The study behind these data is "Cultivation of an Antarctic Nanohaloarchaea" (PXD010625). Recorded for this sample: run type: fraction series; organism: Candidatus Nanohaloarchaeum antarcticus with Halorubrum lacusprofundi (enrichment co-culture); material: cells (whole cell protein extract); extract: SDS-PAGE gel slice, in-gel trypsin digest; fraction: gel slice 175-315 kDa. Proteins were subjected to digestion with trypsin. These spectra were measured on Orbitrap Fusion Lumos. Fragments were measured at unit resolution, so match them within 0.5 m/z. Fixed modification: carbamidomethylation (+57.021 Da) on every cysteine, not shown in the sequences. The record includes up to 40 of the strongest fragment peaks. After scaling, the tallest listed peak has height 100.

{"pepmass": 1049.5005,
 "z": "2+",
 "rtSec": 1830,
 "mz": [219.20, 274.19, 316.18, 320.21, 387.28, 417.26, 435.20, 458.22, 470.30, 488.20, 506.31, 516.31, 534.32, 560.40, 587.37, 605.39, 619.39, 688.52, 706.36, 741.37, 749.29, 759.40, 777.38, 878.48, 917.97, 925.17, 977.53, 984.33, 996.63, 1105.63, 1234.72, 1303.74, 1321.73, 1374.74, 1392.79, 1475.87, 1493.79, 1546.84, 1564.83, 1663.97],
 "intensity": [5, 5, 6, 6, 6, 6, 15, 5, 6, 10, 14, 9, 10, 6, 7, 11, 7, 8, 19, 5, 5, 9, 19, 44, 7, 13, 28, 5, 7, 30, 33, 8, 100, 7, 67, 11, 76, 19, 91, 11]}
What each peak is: 219.20 [b2] | 274.19 [y2] | 320.21 [b3] | 417.26 [b4-H2O] | 435.20 [b4] | 506.31 [a5] | 516.31 [b5-H2O] | 534.32 [b5] | 587.37 [b6-H2O] | 605.39 [b6] | 619.39 [y5] | 706.36 [y6 or b7] | 759.40 [b8-H2O or y7-H2O] | 777.38 [y7 or b8] | 878.48 [y8] | 977.53 [y9] | 1105.63 [y10] | 1234.72 [y11] | 1321.73 [y12] | 1392.79 [y13] | 1475.87 [y14-H2O] | 1493.79 [y14] | 1546.84 [y15-H2O] | 1564.83 [y15] | 1663.97 [y16]
What it could be:
- FATDVATASEQVTASSEEVR: 99%
Modified residues: none
Theoretical neutral mass: 2096.9862 Da
Intensity explained: 86%
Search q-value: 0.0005
Measured neutral mass: 2096.986 Da
Residues whose order the peaks leave open: F1-A2, T13-S15, S16-E18, V19-R20